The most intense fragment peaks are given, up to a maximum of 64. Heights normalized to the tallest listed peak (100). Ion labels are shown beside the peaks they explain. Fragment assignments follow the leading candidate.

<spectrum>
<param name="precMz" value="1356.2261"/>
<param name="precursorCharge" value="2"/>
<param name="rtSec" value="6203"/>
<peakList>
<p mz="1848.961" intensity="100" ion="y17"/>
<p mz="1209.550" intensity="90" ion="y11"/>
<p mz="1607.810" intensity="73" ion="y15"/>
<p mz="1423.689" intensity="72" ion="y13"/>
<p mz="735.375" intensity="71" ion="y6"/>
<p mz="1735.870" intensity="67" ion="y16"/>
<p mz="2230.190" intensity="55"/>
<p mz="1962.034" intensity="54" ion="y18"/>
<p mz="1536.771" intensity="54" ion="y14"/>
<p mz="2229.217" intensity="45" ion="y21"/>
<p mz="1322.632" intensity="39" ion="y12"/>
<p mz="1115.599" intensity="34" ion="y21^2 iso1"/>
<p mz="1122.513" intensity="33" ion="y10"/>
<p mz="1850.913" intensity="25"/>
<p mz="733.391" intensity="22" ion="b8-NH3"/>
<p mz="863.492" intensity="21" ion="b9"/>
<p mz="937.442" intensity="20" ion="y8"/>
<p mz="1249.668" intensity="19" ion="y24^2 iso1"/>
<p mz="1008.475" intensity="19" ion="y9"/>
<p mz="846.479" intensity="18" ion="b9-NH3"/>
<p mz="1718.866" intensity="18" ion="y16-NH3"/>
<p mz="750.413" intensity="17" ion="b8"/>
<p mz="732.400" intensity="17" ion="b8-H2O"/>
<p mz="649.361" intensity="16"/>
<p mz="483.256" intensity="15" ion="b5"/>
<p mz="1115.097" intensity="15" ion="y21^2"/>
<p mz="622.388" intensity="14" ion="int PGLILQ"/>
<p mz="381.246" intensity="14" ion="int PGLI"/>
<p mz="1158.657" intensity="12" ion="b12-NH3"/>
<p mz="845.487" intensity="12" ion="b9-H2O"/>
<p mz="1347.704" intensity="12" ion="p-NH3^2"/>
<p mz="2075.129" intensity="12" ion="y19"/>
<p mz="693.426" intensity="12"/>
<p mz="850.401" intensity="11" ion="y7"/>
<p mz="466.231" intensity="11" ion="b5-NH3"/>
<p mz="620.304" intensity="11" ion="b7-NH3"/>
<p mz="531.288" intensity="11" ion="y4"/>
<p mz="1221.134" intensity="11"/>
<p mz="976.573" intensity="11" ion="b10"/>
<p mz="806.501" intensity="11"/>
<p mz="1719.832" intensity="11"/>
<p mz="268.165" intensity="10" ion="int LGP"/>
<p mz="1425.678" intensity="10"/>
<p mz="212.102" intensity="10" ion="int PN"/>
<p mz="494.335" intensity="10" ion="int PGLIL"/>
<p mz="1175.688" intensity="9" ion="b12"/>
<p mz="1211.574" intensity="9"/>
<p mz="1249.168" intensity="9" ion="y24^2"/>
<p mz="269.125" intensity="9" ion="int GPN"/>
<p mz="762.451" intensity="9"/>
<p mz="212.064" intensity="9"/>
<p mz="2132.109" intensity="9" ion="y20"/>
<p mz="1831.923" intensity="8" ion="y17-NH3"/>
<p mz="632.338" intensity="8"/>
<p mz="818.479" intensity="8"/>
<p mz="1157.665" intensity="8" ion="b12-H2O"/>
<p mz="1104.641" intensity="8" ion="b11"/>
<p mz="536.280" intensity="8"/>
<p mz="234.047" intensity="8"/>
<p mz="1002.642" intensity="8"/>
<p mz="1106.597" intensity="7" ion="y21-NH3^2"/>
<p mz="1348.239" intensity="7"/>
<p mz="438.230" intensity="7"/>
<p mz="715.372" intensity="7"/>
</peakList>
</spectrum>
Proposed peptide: TLGPNPGLILQALTLSNASDGFNLER 99%
Formula: C119H195N33O39
Theoretical neutral mass: 2710.4290 Da
Error: +3.2 ppm
Backbone bonds with an ion: 18 of 25
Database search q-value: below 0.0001
Species: Homo sapiens

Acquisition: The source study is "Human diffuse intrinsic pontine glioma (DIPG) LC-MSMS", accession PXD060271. The sample was sourced from Homo sapiens. The protein sample was treated with trypsin for digestion. MS2 spectra: HCD, acquired on Q Exactive HF.